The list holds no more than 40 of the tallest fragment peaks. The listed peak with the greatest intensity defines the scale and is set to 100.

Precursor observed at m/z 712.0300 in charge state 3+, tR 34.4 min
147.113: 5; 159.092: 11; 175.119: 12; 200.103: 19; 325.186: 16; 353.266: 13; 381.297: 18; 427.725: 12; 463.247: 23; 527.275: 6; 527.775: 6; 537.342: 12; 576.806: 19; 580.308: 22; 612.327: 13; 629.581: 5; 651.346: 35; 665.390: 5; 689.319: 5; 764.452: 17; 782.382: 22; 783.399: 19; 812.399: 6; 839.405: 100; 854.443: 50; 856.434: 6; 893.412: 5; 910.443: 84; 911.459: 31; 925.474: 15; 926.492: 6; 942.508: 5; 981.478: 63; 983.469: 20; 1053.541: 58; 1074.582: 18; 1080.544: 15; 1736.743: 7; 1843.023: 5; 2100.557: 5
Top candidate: LPNLVDMAAQVAAGMAYIER selected as M+1 (strong)
Chemical formula: C93H153N25O28S2 | Intensity explained: 67% | Protein match: Tyrosine-protein kinase Fyn (FYN, P06241) | Protein positions: 364-383 | Species: Homo sapiens
Fragment matches: 175.12 -> y1 | 200.10 -> internal AQ | 325.19 -> b3 | 537.34 -> b5 | 580.31 -> y4 | 651.35 -> y5 | 782.38 -> y6 | 783.40 -> b7 | 839.41 -> y7 | 854.44 -> b8 | 893.41 -> y8-NH3 | 910.44 -> y8 | 925.47 -> b9 | 981.48 -> y9 | 1053.54 -> b10 | 1080.54 -> y10

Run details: In terms of species, the sample is from Homo sapiens. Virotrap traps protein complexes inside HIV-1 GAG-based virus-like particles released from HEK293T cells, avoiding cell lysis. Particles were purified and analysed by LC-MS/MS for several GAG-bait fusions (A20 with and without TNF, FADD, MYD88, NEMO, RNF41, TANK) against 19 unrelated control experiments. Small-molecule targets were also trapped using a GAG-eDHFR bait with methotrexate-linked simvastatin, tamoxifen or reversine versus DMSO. The sample: strain: HEK293T; material: virus-like particles; genotype: GAG-A20 (TNFAIP3) bait; treatment: TNF stimulation. Digested with trypsin. Fragmentation was done with HCD.